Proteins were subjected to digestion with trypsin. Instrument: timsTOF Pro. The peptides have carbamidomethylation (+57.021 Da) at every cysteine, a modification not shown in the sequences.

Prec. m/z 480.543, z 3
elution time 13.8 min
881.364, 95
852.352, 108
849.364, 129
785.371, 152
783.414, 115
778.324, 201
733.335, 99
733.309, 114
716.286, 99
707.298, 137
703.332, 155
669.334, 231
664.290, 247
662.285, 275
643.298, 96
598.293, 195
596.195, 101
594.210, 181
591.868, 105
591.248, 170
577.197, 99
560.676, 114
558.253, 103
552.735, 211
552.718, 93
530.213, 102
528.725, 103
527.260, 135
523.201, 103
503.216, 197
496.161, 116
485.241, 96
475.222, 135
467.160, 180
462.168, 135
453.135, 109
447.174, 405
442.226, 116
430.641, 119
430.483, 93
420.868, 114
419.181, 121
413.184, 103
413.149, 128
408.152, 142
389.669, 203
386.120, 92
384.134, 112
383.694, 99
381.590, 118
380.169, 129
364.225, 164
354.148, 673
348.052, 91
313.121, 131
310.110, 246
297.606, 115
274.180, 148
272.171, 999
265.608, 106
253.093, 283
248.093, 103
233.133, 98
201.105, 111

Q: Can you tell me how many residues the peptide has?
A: Residues: 13.

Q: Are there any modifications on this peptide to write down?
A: Yes, it has oxidation on M5 and oxidation on M10.

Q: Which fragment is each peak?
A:
- y2, 272.171
- y5, 591.248
- y6, 662.285
- y7, 733.335
- b2, 253.093
- b3, 310.110
- b4, 447.174
- b5, 594.210
- b5++, 297.606
- b6, 707.298
- b6++, 354.148
- b7, 778.324
- b7++, 389.669
- b8, 849.364
- y6-CH4SO, 598.293
- y7-CH4SO, 669.334
- b5-CH4SO, 530.213
- b8-CH4SO, 785.371

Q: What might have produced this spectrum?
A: DHGHM[+15.9949]LAAGM[+15.9949]DPR
How sure: 99%